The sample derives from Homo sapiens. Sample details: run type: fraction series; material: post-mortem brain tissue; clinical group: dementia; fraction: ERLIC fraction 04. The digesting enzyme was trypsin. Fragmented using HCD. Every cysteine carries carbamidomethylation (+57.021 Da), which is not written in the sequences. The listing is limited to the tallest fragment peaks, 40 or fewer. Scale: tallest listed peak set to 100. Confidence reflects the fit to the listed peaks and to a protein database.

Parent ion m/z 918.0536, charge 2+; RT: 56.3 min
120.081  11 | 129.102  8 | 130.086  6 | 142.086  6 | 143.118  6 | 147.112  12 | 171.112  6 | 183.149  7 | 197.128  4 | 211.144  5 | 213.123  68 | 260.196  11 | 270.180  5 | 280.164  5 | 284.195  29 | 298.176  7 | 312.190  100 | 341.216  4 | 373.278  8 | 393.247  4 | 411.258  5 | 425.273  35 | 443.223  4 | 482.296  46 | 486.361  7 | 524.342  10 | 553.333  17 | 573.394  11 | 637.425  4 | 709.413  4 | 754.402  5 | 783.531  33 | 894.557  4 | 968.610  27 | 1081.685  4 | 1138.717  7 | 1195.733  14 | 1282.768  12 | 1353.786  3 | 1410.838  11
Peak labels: {"147.11": "y1", "260.20": "y2", "373.28": "y3", "486.36": "y4", "573.39": "y5", "783.53": "y7", "968.61": "y9", "1081.69": "y10", "1138.72": "y11", "1195.73": "y12", "1282.77": "y13", "1410.84": "y15", "142.09": "b1", "213.12": "b2", "312.19": "b3", "425.27": "b4", "482.30": "b5", "553.33": "b6", "754.40": "b9", "129.10": "y1-H2O", "130.09": "y1-NH3", "894.56": "y8-NH3", "284.20": "a3", "143.12": "internal-AV-CO", "171.11": "internal-AV", "183.15": "internal-PL-CO", "211.14": "internal-PL", "270.18": "internal-VLG", "280.16": "internal-PLS-H2O", "298.18": "internal-PLS", "341.22": "internal-AVLG", "411.26": "internal-PLSL", "524.34": "internal-PLSLL", "637.43": "internal-PLSLLL"}
ID: (ac)-VAVLGASGGIGQPLSLLLK
P(correct): 99%
PTMs: acetylation on the N-terminus; Elemental formula: C84H147N21O24; Mass error: -0.1 ppm; Explained intensity: 95%; Bond coverage: 16 of 18; Protein match: Malate dehydrogenase, mitochondrial (MDH2, P40926); Protein positions: 27-45; Taxon: Homo sapiens